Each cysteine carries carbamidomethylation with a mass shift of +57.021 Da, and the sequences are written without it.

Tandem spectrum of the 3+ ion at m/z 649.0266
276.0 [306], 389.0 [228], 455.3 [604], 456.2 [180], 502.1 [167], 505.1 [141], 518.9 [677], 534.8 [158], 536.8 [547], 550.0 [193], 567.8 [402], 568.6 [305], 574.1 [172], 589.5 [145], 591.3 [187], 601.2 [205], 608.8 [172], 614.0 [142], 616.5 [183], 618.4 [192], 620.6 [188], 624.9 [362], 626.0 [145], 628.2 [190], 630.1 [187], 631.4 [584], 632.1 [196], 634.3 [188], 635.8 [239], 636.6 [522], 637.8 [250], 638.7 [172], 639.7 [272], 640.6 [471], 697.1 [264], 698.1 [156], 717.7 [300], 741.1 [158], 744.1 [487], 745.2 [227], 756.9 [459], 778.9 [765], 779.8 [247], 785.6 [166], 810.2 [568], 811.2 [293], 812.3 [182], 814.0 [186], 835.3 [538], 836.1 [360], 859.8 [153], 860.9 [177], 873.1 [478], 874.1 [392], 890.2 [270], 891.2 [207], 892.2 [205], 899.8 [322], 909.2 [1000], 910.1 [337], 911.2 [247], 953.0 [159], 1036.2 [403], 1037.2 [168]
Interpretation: VQNELLLVYENQLLEK (prob. 0.99)
Molecular formula: C88H145N21O28; Monoisotopic mass: 1944.0568 Da; Mass error: +0.6 ppm; Explained intensity: 49%; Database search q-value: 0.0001; Residues whose order the peaks leave open: V1-L6
Peak identities: 276.0 is y2; 389.0 is y3; 455.3 is b8(2+); 502.1 is y4; 518.9 is y8(2+); 536.8 is b9(2+); 601.2 is b10(2+); 624.9 is y10(2+); 630.1 is y5; 697.1 is b6; 698.1 is b6 isotope; 744.1 is y6; 745.2 is y6 isotope; 778.9 is b13(2+); 810.2 is b7; 811.2 is b7 isotope; 835.3 is b14(2+); 873.1 is y7; 899.8 is b15(2+); 909.2 is b8; 910.1 is b8 isotope; 1036.2 is y8; 1037.2 is y8 isotope

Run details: Proteins were cut into peptides with trypsin. Fragment ions were generated by CID. Expect fragment mass errors of up to 0.5 m/z.